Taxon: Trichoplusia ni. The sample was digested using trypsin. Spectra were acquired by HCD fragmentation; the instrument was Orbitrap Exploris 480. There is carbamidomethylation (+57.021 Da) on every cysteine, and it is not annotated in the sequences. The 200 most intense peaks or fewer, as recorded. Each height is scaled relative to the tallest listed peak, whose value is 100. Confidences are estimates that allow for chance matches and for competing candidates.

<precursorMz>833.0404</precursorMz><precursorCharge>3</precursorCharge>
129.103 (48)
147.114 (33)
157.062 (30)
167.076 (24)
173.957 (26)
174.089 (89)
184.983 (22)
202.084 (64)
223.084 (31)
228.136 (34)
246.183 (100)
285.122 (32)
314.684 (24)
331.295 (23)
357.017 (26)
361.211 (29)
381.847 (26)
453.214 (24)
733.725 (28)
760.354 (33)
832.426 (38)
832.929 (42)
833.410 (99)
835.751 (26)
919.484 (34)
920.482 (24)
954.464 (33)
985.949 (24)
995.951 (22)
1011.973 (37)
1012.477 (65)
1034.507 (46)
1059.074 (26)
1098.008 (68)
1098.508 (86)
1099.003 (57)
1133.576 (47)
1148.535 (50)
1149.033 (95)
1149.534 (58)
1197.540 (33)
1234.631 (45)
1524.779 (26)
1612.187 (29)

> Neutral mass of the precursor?
(m/z − 1.00728) × 3 = 2496.099 Da.

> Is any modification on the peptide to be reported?
Negative.

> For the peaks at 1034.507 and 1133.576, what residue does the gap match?
For a gap of 99.069, the match is valine (V), with residue mass 99.068.

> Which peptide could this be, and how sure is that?
* NSTGDDEDDVSKTVDESKVDDVK, probability 99%

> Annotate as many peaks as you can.
ion	m/z
y1-H2O	129.103
y1	147.114
a2	174.089
b2	202.084
y2	246.183
b3-H2O	285.122
y3	361.211
y8	919.484
y8 M+1	920.482
y17^2	954.464
y18^2	1011.973
y18^2 M+1	1012.477
y9	1034.507
y20^2	1098.008
y20^2 M+1	1098.508
y20^2 M+2	1099.003
y10	1133.576
y21^2	1148.535
y21^2 M+1	1149.033
y21^2 M+2	1149.534
y11	1234.631